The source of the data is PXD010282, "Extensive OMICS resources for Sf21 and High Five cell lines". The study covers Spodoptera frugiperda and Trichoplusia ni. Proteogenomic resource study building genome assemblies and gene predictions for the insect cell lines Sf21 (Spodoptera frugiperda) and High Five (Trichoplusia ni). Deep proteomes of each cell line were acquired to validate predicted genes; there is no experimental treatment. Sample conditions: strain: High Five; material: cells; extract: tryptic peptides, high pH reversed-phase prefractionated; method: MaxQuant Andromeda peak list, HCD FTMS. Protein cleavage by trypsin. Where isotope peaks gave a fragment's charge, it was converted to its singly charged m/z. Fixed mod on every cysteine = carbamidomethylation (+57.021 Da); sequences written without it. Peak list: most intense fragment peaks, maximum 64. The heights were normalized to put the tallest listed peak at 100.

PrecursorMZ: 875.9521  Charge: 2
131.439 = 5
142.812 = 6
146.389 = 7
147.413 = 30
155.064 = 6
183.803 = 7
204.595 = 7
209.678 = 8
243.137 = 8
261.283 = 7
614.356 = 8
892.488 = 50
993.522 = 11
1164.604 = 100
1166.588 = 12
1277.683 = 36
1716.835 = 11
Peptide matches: {"SGSELLGNTPLTTAFSR": "90%"}
Theoretical neutral mass: 1749.8897 Da; Error: -0.0 ppm; Matched intensity: 62%; Protein: Proline-, glutamic acid- and leucine-rich protein 1-like isoform X1 (LOC113497688, A0A7E5VXV9); Protein positions: 143-159; Organism: Trichoplusia ni; Precursor neutral mass: 1749.890 Da; Order not shown by the fragments: S1-L5, G7-N8, P10-R17
Explained peaks:
y8+	892.488
y9+	993.522
y11+	1164.604
y12+	1277.683